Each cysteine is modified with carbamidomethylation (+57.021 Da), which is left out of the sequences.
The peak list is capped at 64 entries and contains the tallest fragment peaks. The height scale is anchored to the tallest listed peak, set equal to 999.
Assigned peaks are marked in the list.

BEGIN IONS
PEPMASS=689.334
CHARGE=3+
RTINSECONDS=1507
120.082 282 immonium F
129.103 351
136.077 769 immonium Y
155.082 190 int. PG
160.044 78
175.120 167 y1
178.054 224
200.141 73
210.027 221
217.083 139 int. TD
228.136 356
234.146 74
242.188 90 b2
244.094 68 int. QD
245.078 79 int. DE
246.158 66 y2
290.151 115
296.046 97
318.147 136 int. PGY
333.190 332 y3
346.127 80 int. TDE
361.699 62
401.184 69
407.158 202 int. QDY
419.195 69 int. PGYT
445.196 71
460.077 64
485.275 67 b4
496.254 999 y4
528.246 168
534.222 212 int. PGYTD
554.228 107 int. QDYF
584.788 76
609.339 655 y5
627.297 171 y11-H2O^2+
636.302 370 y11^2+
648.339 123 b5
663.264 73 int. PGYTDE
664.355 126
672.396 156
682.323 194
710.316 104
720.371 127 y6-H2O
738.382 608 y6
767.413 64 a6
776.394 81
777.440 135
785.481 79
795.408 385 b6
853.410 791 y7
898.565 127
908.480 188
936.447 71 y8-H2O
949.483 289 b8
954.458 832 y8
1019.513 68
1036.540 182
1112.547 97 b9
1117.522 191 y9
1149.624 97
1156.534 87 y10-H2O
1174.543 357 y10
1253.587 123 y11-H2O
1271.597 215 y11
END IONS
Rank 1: IKQDYFPGYTDELYSAR
Reliability: 99%
Competing matches: nothing close
Formula: C95H136N22O30
Matched intensity: 73%
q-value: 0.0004
Measured neutral mass: 2064.980 Da

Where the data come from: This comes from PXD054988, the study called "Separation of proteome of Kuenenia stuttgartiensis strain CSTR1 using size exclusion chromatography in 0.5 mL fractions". Sample source (organism): Candidatus Kuenenia stuttgartensis. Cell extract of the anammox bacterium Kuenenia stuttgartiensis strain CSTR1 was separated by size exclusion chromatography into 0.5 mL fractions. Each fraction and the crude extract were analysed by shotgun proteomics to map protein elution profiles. Conditions of this sample: run type: fraction series; strain: CSTR1; material: cell extract; extract: size exclusion fraction F18 (0.5 mL); fraction: F18. Protease used: trypsin. Instrument and fragmentation method: Orbitrap Fusion, HCD.